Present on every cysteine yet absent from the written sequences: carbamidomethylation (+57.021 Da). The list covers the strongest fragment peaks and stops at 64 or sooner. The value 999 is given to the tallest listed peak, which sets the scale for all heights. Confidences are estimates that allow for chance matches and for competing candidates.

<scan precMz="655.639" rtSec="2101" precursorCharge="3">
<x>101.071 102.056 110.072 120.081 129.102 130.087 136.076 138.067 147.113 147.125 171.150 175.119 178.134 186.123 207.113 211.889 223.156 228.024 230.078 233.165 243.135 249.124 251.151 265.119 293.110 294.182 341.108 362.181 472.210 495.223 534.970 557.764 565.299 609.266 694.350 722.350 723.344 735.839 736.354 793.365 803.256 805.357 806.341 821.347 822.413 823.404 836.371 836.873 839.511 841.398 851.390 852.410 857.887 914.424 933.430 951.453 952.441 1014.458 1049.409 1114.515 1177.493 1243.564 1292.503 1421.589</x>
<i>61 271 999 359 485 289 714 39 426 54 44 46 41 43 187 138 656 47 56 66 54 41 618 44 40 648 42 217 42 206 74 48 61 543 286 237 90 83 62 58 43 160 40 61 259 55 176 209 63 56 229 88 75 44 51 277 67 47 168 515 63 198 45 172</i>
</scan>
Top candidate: HLEDNIEYEQERDFK
Assignment confidence: 0.99
Modified residues: none | Formula: C85H125N23O31 | Calculated monoisotopic mass: 1963.8912 Da | Matched intensity: 80% | Protein's organism: Clostridioides difficile | Precursor neutral mass: 1963.895 Da | Order taken from the database: E11-D13
Peak assignments: 101.071 -> Imm-Q | 102.056 -> Imm-E | 110.072 -> Imm-H | 120.081 -> Imm-F | 129.102 -> y1-H2O | 130.087 -> y1-NH3 | 136.076 -> Imm-Y | 147.113 -> y1 | 223.156 -> a2 | 230.078 -> internal-DN | 243.135 -> internal-LE | 251.151 -> b2 | 294.182 -> y2 | 362.181 -> b3-H2O | 495.223 -> b4 | 557.764 -> y8++ | 609.266 -> b5 | 694.350 -> y5 | 722.350 -> b6 | 735.839 -> y11++ | 793.365 -> y12++ | 822.413 -> y6 | 836.371 -> b13++ | 836.873 -> b13++ isotope | 851.390 -> b7 | 857.887 -> y13++ | 914.424 -> y14++ | 951.453 -> y7 | 1014.458 -> b8 | 1114.515 -> y8 | 1243.564 -> y9

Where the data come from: Taxon: Clostridioides difficile 630. Sample conditions: strain: 630; material: spores; extract: total spore proteins, urea 8 M. Proteolysis: trypsin. Fragment spectra were generated by HCD and measured on Q Exactive HF.